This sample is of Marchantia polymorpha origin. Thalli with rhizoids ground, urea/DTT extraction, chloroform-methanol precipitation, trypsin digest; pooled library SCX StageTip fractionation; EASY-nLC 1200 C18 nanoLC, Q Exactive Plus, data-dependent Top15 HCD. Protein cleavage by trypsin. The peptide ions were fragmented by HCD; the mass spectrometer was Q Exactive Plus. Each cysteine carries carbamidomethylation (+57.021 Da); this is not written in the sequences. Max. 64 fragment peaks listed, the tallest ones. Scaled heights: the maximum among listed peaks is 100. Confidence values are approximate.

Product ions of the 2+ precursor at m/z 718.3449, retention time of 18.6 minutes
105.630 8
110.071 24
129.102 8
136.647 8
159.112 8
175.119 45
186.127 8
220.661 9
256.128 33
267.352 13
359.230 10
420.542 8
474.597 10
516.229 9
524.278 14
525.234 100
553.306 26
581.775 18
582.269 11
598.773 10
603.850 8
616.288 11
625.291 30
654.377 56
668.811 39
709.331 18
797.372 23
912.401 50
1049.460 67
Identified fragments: {"imm. H": 110.071, "a(2)": 159.112, "y(1)": 175.119, "b(3)-H2O": 256.128, "y(8)-H2O++": 516.229, "b(5)": 524.278, "y(8)++": 525.234, "y(4)": 553.306, "y(9)++": 581.775, "y(10)-H2O++": 616.288, "y(10)++": 625.291, "y(11)++": 668.811, "precursor-H2O++": 709.331, "y(6)": 797.372, "y(7)": 912.401, "y(8)": 1049.460}
Best hit: VSSIHDEDSYKR
Assignment confidence: near certain, 99%
Formula: C60H94N18O23
Monoisotopic mass: 1434.6739 Da
Mass error: +0.9 ppm
Share of listed intensity explained: 76%
Cleavages seen: 8 of 11
Measured neutral mass: 1434.675 Da
Stretches of unproven order: E7-D8, S9-K11